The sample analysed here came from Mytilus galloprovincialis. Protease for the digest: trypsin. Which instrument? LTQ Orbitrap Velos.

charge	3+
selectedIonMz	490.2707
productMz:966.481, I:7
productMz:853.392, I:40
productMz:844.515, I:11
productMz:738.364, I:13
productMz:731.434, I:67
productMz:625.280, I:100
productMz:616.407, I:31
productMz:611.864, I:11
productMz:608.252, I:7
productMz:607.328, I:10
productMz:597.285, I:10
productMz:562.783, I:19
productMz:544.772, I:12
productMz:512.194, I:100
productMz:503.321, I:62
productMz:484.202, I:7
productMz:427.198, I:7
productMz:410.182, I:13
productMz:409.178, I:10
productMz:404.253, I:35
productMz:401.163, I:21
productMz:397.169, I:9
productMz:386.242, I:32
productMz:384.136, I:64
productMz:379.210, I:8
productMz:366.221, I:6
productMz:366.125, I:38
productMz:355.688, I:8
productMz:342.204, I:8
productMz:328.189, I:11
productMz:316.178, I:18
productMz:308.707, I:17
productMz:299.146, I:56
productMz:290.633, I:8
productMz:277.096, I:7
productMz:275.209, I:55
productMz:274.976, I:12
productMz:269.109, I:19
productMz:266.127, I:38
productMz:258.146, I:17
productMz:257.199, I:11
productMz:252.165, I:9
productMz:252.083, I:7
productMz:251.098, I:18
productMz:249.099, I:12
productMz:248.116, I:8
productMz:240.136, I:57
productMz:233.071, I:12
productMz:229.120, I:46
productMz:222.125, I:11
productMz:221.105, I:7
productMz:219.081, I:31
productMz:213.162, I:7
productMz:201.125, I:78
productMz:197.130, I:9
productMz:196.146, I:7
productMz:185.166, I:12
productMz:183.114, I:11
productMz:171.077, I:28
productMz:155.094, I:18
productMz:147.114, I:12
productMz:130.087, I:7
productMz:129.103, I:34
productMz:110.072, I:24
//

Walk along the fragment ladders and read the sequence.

With m/z 490.2707 and charge 3+, the precursor has a neutral mass of 1467.790 Da.

y series read C-terminus first; origin at water plus a proton (19.018):
y1 147.114: +128.096 = K
y2 275.209: +128.095 = K
y3 404.253: +129.044 = E
y4 503.321: +99.068 = V
y5 616.407: +113.086 = L/I
y6 731.434: +115.027 = D
y7 844.515: +113.081 = L/I
Final y -> MH+: 624.28 = a gap, left open

b ladder, starting at 1.007 for a proton, read from the N-terminus:
b ion 384.136: +383.129 = a gap, left open
b ion 512.194: +128.058 = Q
b ion 625.280: +113.086 = L/I
b ion 738.364: +113.084 = L/I
b ion 853.392: +115.028 = D
b ion 966.481: +113.089 = L/I

Putting the steps together: {383.129}QLLDLVEKK. This is not a full sequence. Any L could be I.

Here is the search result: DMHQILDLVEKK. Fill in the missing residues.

The gap of 383.129 is DMH, calculated 383.126.
Calculated mass 1467.776 Da; observed 1467.790 Da.

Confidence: confident, 99%
Labelled peaks:
ion	m/z
y1	147.114
y2	275.209
y3	404.253
y4	503.321
y4++	252.165
y5	616.407
y5++	308.707
y6	731.434
y6++	366.221
y7	844.515
y10++	611.864
b3	384.136
b4	512.194
b5	625.280
b6	738.364
b7	853.392
b7++	427.198
b8	966.481
y1-H2O	129.103
y1-NH3	130.087
y2-H2O	257.199
y3-H2O	386.242
b3-H2O	366.125
b5-NH3	608.252
a2	219.081
a4	484.202
a5	597.285
int. LV-CO	185.166
int. LD-CO	201.125
int. LV	213.162
int. LD	229.120
int. EK-H2O	240.136
int. EK	258.146
int. HQ	266.127
int. MH	269.109
int. DLV	328.189
int. ILD	342.204
int. HQI	379.210
int. MHQ	397.169
imm(H)	110.072